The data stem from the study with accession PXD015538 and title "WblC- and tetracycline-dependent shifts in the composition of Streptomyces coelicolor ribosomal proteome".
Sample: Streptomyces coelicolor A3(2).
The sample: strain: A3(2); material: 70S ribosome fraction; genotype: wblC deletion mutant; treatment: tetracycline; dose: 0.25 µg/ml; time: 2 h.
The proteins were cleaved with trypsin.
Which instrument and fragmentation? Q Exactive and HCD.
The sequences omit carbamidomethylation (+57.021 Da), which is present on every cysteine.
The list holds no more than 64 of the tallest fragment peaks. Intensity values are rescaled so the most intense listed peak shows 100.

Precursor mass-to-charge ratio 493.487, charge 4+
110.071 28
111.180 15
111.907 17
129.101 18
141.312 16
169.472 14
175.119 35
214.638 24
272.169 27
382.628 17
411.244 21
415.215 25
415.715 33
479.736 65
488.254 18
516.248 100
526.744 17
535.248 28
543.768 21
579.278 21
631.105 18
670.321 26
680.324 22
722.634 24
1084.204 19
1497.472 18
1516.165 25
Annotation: 175.119: y1; 272.169: y2; 214.638: y3++; 415.215: y8++; 479.736: y9++; 543.768: y10++; 579.278: y11++; 516.248: b6; 670.321: b8; 411.244: y3-NH3; 535.248: y10-NH3++; 488.254: a6
Call: SARGSGPGSGAQEGSAADRPR (probable)
Modifications: none | Theoretical neutral mass: 1969.9314 Da | Share of listed intensity explained: 58% | Bond coverage: 9 of 20 | Neutral mass: 1969.919 Da